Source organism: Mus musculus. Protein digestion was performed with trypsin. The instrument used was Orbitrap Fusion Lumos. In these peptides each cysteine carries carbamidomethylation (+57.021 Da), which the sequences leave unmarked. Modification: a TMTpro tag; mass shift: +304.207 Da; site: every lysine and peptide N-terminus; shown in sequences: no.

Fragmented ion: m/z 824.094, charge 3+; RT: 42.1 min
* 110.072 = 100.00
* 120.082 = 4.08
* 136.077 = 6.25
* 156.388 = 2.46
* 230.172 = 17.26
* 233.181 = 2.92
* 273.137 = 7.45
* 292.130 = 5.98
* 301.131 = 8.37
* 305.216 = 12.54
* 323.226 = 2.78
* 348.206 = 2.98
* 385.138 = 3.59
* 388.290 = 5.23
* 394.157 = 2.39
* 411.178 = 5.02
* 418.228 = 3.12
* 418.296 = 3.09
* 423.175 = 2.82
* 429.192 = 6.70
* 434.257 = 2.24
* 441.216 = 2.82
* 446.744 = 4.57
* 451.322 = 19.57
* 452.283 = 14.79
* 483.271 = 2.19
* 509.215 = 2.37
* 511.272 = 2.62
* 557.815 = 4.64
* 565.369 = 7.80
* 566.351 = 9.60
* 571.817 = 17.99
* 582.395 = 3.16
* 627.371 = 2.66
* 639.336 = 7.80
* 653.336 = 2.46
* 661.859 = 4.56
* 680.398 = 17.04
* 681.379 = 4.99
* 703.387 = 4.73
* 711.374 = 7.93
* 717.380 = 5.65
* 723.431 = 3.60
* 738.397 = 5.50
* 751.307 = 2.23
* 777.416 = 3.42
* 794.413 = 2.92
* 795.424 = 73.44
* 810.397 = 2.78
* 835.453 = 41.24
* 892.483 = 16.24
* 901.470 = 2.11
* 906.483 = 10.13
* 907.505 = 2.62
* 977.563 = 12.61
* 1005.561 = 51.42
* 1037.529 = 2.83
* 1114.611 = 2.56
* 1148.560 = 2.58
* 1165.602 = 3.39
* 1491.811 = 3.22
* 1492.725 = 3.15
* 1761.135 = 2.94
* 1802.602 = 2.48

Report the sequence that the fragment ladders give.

A neutral mass of 2469.260 Da follows from the precursor at m/z 824.094 with charge 3+.

y series from the C-terminal end, starting value H2O + H+ (19.018):
y1 451.322: +432.304 = K(+304.21)
y2 566.351: +115.029 = D
y3 681.379: +115.028 = D
y4 738.397: +57.018 = G
y5 835.453: +97.056 = P
y6 906.483: +71.030 = A
y7 1037.529: +131.046 = M
y8 1165.602: +128.073 = Q
Last y ion to whole peptide (MH+): 1304.67 = a stretch of undetermined residues

b ladder as read from the N-terminus, with a proton (1.007) as the base:
b1 452.283: +451.276 = F with the terminal +304.21
b2 565.369: +113.086 = L/I
b3 680.398: +115.029 = D
b4 795.424: +115.026 = D
b5 892.483: +97.059 = P
b6 1005.561: +113.078 = L/I

Across the two ladders, b 1005.561 to the complement of y 1165.602: 300.11 = maybe H + Y, or N + W; order not shown

From these steps alone: FLDDPL{300.11}QMAPGDDK. Mass does not tell L from I, so L stands for either.

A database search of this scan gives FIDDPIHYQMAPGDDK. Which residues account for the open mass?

HY accounts for the 300.11 gap (calc. 300.122).
Calculated mass 2469.250 Da; observed 2469.260 Da.

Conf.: 99%
Marked peaks: 110.072 imm H; 120.082 imm F; 136.077 imm Y; 273.137 int(HY-CO); 292.130 int(YQ); 301.131 int(HY); 305.216 tag ion; 348.206 int(PIH); 385.138 int(PGDD); 418.228 y5++; 423.175 int(YQM); 429.192 int(HYQ); 451.322 y1; 452.283 b1; 511.272 int(PIHY); 565.369 b2; 566.351 y2; 571.817 b7++; 653.336 b8++; 680.398 b3; 681.379 y3; 717.380 b9++; 738.397 y4; 777.416 b4-H2O; 795.424 b4; 835.453 y5; 892.483 b5; 906.483 y6; 977.563 a6; 1005.561 b6; 1037.529 y7; 1148.560 y8-NH3; 1165.602 y8